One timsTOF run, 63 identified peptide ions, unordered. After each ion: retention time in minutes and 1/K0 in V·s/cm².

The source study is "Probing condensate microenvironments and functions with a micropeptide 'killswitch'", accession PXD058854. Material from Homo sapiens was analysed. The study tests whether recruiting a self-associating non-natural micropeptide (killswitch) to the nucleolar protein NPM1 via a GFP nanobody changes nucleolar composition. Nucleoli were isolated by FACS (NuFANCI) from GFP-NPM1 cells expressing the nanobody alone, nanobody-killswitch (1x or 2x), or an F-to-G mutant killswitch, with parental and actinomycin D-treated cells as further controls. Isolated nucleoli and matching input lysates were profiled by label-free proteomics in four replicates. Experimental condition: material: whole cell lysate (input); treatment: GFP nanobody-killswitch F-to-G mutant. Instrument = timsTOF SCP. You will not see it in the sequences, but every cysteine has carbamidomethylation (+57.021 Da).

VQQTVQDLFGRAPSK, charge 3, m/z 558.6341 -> 1/K0 0.853, RT 31.7 min
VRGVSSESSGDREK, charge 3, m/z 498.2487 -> 1/K0 0.815, RT 10.6 min
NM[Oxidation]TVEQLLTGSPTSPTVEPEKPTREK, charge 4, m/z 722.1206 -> 1/K0 0.918, RT 34.6 min
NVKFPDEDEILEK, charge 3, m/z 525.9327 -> 1/K0 0.849, RT 34.8 min
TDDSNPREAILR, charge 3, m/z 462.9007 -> 1/K0 0.779, RT 19.5 min
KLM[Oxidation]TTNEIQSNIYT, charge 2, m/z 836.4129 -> 1/K0 1.068, RT 28.2 min
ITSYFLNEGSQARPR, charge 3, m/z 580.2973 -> 1/K0 0.879, RT 28.9 min
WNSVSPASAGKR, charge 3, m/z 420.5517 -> 1/K0 0.772, RT 15.4 min
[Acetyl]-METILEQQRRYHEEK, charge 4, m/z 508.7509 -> 1/K0 0.756, RT 32.3 min
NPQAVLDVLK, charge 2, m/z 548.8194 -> 1/K0 0.877, RT 39.0 min
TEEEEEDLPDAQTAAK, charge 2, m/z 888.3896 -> 1/K0 1.081, RT 20.4 min
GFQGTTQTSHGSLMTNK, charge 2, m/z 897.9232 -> 1/K0 1.215, RT 18.4 min
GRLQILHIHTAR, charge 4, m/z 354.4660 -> 1/K0 0.704, RT 21.8 min
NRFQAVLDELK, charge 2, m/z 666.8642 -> 1/K0 0.991, RT 38.8 min
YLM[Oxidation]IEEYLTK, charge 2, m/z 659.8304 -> 1/K0 0.984, RT 42.7 min
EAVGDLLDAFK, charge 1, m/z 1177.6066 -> 1/K0 1.427, RT 49.0 min
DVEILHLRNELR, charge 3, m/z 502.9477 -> 1/K0 0.779, RT 36.3 min
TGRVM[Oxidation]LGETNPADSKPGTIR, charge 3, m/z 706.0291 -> 1/K0 0.940, RT 20.5 min
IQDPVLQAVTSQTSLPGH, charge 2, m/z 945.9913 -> 1/K0 1.141, RT 43.3 min
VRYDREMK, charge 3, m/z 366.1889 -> 1/K0 0.688, RT 11.2 min
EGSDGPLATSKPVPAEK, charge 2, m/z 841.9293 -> 1/K0 1.050, RT 18.8 min
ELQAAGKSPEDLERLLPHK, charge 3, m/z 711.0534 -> 1/K0 0.973, RT 36.2 min
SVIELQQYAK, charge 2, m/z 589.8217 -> 1/K0 0.930, RT 31.3 min
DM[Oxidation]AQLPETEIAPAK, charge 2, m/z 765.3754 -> 1/K0 1.025, RT 34.2 min
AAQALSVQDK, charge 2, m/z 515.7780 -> 1/K0 0.866, RT 15.3 min
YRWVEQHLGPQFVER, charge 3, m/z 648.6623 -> 1/K0 0.890, RT 33.4 min
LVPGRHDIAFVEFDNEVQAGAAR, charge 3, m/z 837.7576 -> 1/K0 0.976, RT 38.8 min
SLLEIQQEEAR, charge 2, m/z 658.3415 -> 1/K0 0.972, RT 30.4 min
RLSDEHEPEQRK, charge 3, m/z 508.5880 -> 1/K0 0.793, RT 10.7 min
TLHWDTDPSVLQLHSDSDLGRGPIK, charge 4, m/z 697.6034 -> 1/K0 0.949, RT 39.9 min
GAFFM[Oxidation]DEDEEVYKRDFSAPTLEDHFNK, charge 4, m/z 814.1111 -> 1/K0 0.986, RT 40.6 min
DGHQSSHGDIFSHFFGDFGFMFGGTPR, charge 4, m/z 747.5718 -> 1/K0 0.976, RT 61.2 min
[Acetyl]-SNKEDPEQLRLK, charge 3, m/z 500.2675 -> 1/K0 0.787, RT 17.3 min
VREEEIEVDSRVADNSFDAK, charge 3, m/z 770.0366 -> 1/K0 1.055, RT 28.1 min
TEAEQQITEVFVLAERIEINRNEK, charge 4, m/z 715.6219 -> 1/K0 0.911, RT 55.3 min
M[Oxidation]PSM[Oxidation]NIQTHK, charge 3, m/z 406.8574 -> 1/K0 0.702, RT 20.7 min
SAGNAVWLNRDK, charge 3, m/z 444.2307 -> 1/K0 0.763, RT 20.4 min
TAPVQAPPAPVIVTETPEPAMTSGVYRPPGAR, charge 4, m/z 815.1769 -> 1/K0 1.107, RT 42.8 min
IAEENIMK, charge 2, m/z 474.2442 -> 1/K0 0.826, RT 20.5 min
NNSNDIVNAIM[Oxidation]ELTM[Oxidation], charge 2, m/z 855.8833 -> 1/K0 1.077, RT 57.4 min
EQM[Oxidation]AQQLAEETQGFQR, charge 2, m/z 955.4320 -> 1/K0 1.126, RT 35.9 min
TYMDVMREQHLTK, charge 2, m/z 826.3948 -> 1/K0 1.102, RT 27.2 min
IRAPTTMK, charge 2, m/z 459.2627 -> 1/K0 0.810, RT 14.3 min
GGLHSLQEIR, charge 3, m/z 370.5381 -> 1/K0 0.718, RT 21.8 min
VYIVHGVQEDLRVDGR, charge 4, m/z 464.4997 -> 1/K0 0.804, RT 30.5 min
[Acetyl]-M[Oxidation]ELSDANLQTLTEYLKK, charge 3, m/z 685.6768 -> 1/K0 0.925, RT 52.9 min
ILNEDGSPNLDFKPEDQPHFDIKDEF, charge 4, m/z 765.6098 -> 1/K0 0.983, RT 45.4 min
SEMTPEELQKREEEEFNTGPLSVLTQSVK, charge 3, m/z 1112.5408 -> 1/K0 1.125, RT 50.4 min
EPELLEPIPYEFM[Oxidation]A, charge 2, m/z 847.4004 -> 1/K0 1.068, RT 57.1 min
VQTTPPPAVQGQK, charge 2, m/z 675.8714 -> 1/K0 0.950, RT 15.9 min
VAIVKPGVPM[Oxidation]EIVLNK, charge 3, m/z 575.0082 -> 1/K0 0.872, RT 36.9 min
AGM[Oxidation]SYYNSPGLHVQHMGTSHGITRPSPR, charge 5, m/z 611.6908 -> 1/K0 0.893, RT 22.9 min
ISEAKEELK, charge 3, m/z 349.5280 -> 1/K0 0.677, RT 14.1 min
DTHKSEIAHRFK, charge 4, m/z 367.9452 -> 1/K0 0.694, RT 11.2 min
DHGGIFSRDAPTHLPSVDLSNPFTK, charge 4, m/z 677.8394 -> 1/K0 0.907, RT 44.4 min
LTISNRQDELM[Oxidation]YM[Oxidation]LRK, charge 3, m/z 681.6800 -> 1/K0 0.904, RT 31.9 min
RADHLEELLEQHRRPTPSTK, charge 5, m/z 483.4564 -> 1/K0 0.825, RT 23.2 min
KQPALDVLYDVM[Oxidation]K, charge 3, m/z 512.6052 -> 1/K0 0.804, RT 45.8 min
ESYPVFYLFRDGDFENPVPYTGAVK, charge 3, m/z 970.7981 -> 1/K0 1.024, RT 56.8 min
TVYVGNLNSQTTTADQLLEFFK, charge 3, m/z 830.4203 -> 1/K0 1.034, RT 60.2 min
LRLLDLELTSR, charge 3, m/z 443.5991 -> 1/K0 0.771, RT 44.0 min
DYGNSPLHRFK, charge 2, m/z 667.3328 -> 1/K0 0.976, RT 19.7 min
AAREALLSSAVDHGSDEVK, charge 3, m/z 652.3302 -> 1/K0 0.974, RT 24.7 min